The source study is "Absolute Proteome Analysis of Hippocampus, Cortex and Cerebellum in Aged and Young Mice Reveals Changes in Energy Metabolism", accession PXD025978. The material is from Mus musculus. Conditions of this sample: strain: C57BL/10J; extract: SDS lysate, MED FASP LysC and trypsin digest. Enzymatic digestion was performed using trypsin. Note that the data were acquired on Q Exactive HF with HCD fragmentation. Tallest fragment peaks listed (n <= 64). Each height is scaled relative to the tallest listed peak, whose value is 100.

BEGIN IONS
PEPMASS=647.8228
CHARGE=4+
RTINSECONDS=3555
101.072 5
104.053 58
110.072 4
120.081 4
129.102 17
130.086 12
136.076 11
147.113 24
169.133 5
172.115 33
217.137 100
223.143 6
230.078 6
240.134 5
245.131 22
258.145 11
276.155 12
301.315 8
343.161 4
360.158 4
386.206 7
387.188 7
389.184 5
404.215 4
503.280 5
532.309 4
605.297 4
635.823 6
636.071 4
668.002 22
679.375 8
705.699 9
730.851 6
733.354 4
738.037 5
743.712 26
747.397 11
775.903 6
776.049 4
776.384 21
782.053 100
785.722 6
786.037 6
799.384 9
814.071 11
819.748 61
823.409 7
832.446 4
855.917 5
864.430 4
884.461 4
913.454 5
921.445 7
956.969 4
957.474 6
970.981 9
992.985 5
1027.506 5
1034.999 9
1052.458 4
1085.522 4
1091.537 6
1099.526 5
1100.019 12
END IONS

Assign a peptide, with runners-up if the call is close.
MLDNLGYRTGYTYRHPFVQEK
Estimated probability: 99%

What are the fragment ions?
147.113 = y1 +K | 276.155 = y2 +E | 404.215 = y3 +Q | 503.280 = y4 +V | 747.397 = y6 +PF | 884.461 = y7 +H | 668.002 = y16^3 | 705.699 = y17^3 +L | 743.712 = y18^3 +N | 782.053 = y19^3 +D | 819.748 = y20^3 +L | 245.131 = b2 +ML | 360.158 = b3 +D | 921.445 = b15^2 | 129.102 = y1-H2O | 130.086 = y1-NH3 | 258.145 = y2-H2O | 386.206 = y3-H2O | 387.188 = y3-NH3 | 992.985 = y16-NH3^2 | 217.137 = a2 | 230.078 = internal DN | 343.161 = internal LDN | 101.072 = imm Q | 104.053 = imm M | 110.072 = imm H | 120.081 = imm F | 136.076 = imm Y

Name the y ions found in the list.
y1, y2, y3, y4, y6, y7, y16, y17, y18, y19 and y20.

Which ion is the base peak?
It is a2 at m/z 217.137: the first 2 residues (ML), charge 1+, minus CO.